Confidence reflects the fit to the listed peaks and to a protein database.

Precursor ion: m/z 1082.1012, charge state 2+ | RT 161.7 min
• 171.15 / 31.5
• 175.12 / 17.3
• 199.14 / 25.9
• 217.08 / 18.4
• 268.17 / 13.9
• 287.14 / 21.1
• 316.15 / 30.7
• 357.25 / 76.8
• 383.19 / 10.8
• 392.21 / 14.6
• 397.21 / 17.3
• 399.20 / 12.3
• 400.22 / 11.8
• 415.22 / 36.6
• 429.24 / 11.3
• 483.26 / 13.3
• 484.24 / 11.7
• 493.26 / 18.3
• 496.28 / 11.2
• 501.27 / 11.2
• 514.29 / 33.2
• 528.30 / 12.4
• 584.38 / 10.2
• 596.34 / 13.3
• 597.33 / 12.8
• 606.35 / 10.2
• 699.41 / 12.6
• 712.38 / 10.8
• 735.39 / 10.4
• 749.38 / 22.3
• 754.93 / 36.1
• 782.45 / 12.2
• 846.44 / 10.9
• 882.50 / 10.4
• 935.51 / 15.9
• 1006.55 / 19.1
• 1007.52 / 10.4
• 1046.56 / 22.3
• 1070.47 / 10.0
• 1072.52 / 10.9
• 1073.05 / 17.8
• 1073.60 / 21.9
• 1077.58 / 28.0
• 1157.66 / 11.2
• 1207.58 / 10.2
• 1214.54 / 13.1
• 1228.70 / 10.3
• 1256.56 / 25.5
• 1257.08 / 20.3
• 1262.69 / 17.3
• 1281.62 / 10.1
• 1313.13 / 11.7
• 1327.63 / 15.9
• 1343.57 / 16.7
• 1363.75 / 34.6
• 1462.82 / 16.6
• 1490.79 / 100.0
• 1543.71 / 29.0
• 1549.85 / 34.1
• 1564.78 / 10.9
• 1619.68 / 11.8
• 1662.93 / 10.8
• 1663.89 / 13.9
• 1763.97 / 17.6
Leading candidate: TANITLSVTK(+57.02)AASLEITSTGK
Certainty: fairly confident, 90%
PTMs: carbamidomethylation on K10
Chemical formula: C92H163N25O34
Theoretical neutral mass: 2162.1794 Da
Backbone bonds with an ion: 14 of 20
Observed mass: 2162.188 Da
Residues the ladder does not order: T1-N3, S13-L14, S18-K21
What each peak is:
1363.75	y13
1549.85	y15
1077.58	y11
1073.60	p-NH3++
287.14	b3
1006.55	y10
493.26	y5
1763.97	y17
1262.69	y12
1462.82	y14
935.51	y9
392.21	y4
483.26	b5-H2O
596.34	b6-H2O
597.33	b6-NH3
782.45	b8-H2O
400.22	b4
484.24	b5-NH3
1157.66	b11
501.27	b5
383.19	b4-NH3
1662.93	y16
735.39	y7
882.50	y17++
1228.70	b12
606.35	y6

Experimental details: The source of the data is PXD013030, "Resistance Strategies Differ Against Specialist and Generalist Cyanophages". Experimental condition: organism: Synechococcus; treatment: cyanophage infection. The peptides come from proteins digested with trypsin. These are HCD spectra acquired on Q Exactive.